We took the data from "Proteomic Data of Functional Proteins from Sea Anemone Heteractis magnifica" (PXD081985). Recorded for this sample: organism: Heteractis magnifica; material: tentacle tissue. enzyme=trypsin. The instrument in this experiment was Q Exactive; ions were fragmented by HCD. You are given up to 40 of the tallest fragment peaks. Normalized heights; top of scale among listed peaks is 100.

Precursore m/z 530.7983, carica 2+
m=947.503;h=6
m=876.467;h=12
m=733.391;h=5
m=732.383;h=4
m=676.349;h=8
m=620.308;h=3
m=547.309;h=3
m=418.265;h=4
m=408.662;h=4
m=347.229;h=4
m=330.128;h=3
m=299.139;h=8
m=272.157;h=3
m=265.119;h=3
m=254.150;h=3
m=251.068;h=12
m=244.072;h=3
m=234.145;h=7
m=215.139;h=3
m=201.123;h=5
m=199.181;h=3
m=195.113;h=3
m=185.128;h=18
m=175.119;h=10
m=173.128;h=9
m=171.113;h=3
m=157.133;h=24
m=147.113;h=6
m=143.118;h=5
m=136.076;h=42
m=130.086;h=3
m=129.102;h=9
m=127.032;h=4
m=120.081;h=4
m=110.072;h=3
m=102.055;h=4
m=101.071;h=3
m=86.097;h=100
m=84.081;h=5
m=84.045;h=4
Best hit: IASLEEALSK
Posterior probability: 0.99
Bond coverage: 9 of 9
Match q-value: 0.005
Order taken from the database: none
Explained peaks:
147.113  y1
234.145  y2
347.229  y3
418.265  y4
547.309  y5
676.349  y6
876.467  y8
947.503  y9
185.128  b2
272.157  b3
129.102  y1-H2O
130.086  y1-NH3
254.150  b3-H2O
157.133  a2
173.128  internal SL-CO
201.123  internal SL
330.128  internal EEA
84.045  imm. E-H2O
84.081  imm. K-NH3
86.097  imm. L/I
102.055  imm. E